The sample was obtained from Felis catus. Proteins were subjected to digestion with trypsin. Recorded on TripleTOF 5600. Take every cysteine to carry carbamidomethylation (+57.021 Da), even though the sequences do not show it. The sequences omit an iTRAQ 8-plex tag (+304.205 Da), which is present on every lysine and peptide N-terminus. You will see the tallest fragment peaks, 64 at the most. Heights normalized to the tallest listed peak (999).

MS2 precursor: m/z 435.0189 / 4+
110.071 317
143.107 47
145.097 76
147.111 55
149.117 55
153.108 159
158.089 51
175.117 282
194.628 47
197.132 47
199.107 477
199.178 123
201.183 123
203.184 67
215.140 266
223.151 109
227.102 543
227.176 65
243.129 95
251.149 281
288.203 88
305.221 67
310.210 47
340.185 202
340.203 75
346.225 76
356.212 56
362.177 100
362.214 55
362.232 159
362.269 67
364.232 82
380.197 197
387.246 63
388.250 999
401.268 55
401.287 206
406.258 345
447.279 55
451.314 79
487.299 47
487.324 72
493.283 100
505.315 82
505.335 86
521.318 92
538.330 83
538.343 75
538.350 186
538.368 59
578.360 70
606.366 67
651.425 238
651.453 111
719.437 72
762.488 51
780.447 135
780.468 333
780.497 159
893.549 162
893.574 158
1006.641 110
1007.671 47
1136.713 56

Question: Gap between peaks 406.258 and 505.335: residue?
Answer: They sit 99.077 apart, and that matches valine (V) (residue mass 99.068).

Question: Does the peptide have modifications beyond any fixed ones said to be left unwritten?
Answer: No modification to report.

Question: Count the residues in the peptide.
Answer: 12 residues in total.

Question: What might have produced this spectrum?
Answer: TVPELIELHLLR - 0.99

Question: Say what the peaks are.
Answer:
H immonium	110.07
y1	175.12
y2	288.20
internal-PEL	340.19
internal-LHL	364.23
y3	401.29
b1	406.26
y7++	447.28
b2-H2O	487.32
b2	505.34
y4-NH3	521.32
y4	538.34
y5	651.43
y6	780.47
y7	893.55
y8	1006.64

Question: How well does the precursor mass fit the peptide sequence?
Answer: Computed m/z 435.0199, giving -2.2 ppm error.

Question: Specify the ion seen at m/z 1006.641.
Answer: The peak at m/z 1006.641 belongs to y8, i.e. the last 8 residues (LIELHLLR), charge 1+.